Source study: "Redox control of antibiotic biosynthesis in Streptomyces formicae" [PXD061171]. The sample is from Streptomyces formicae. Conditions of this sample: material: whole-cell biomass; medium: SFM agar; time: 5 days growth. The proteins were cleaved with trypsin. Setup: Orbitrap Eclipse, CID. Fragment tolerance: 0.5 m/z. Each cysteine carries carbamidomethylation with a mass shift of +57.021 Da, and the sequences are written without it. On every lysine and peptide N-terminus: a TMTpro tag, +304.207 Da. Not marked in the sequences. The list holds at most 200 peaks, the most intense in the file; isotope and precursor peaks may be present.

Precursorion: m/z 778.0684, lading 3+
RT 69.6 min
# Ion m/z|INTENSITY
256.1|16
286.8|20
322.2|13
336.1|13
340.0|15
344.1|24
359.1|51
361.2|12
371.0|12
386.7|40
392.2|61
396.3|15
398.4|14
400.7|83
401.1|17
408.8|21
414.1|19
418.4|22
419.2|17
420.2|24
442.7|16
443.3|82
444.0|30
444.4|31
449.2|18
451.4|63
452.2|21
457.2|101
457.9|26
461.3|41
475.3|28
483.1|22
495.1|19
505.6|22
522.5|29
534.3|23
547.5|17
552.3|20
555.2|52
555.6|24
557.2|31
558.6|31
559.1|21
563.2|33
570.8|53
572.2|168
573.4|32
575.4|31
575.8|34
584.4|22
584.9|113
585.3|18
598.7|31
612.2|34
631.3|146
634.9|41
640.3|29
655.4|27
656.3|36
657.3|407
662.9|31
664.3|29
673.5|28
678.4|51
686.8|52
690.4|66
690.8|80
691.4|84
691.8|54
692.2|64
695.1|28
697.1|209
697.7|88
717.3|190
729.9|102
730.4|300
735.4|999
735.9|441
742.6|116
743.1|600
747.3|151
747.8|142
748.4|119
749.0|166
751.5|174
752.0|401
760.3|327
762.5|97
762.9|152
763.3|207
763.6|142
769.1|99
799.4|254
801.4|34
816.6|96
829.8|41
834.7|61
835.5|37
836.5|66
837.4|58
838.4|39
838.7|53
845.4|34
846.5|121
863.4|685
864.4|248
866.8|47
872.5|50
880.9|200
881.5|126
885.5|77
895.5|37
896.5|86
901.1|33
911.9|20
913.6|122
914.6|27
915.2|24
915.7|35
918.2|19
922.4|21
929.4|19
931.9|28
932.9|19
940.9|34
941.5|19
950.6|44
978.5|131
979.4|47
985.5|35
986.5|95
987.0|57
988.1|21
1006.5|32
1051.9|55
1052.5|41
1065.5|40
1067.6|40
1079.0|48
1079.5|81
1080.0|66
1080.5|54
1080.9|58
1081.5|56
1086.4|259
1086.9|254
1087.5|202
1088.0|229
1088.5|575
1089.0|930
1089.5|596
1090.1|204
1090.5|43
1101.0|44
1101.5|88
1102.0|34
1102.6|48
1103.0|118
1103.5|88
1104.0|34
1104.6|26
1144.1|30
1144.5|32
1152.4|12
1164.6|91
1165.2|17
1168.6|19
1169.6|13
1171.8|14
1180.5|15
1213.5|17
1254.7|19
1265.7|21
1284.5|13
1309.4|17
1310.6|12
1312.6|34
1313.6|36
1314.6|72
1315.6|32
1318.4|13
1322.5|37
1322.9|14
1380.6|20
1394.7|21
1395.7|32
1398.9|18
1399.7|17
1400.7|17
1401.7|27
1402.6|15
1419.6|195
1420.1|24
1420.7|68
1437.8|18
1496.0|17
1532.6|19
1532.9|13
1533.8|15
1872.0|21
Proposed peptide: RPQNLPGTWDQYPNWR
Certainty: 0.99
Mods: only the fixed ones | Molecular formula: C100[13C]7H155N29[15N]2O28 | Monoisotopic mass: 2331.1833 Da | Share of listed intensity explained: 25% | Backbone bonds with an ion: 13 of 15 | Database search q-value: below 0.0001 | Residues the ladder does not order: P2-N4
Annotation: 475.3 y(3); 572.2 y(4); 735.4 y(5); 863.4 y(6); 978.5 y(7); 1164.6 y(8); 1322.5 y(10); 1419.6 y(11); 1872.0 y(15); 461.3 b(1); 400.7 b(4)^2+; 913.6 b(5); 1067.6 b(7); 584.9 b(8)^2+; 799.4 b(11)^2+; 880.9 b(12)^2+; 986.5 b(14)^2+; 1079.5 b(15)^2+; 717.3 y(5)-H2O; 846.5 y(6)-NH3; 895.5 b(5)-H2O; 896.5 b(5)-NH3; 457.2 y(3)-H2O or b(5)^2+; 573.4 y(4) isotope; 864.4 y(6) isotope; 914.6 b(5) isotope; 979.4 y(7) isotope